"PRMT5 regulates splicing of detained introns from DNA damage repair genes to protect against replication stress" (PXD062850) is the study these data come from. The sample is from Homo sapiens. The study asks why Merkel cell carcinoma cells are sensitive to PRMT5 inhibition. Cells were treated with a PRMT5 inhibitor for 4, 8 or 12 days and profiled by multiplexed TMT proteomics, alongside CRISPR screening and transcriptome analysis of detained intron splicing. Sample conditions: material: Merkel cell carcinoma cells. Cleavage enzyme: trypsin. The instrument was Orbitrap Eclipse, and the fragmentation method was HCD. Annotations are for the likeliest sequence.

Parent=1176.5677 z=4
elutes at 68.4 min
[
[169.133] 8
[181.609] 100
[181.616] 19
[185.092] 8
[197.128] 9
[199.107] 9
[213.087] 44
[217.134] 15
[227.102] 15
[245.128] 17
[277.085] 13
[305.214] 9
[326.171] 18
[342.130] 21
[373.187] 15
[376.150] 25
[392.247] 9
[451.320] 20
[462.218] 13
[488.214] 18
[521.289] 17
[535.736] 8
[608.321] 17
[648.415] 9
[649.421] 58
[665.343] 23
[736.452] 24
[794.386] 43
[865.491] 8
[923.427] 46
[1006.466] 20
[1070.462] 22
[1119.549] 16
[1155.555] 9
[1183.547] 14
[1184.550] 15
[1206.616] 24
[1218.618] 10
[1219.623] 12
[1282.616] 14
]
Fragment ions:
451.32: y1
649.42: y3
736.45: y4
865.49: y5
1206.62: y8
392.25: b1
521.29: b2
608.32: b3
665.34: b4
794.39: b5
923.43: b6
1070.46: b7
1183.55: b8
1282.62: b9
1006.47: b7-CH4SO
1119.55: b8-CH4SO
1218.62: b9-CH4SO
1155.56: a8
169.13: int(VP-CO)
185.09: int(SP)
197.13: int(VP)
199.11: int(TP)
213.09: int(PD)
217.13: int(PF-CO)
227.10: int(PE)
245.13: int(PF)
277.09: int(EM[Oxidation])
326.17: int(PVE)
342.13: int(PED)
373.19: int(PFQ)
376.15: int(PDY)
488.21: int(PFQD)
305.21: cleaved tag
1184.55: b8 isotope
1219.62: b9-CH4SO isotope
Ranked matches: {"[TMTpro]-SESGEEM[Oxidation]LVPFQDTPVEVEQNTELPDYLPEDESPTK[TMTpro]": "good"}
Mods: a TMTpro tag on the N-terminus, oxidation on M7 and a TMTpro tag on K36
Chemical formula: C192[13C]14H318N42[15N]4O76S
Calculated mass: 4702.2505 Da
Precursor error: -1.9 ppm
Matched intensity: 82%
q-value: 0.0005
Species: Homo sapiens
Neutral mass: 4702.242 Da
Order not fixed by the main ion series: P10-L28, P29-D31, P34-T35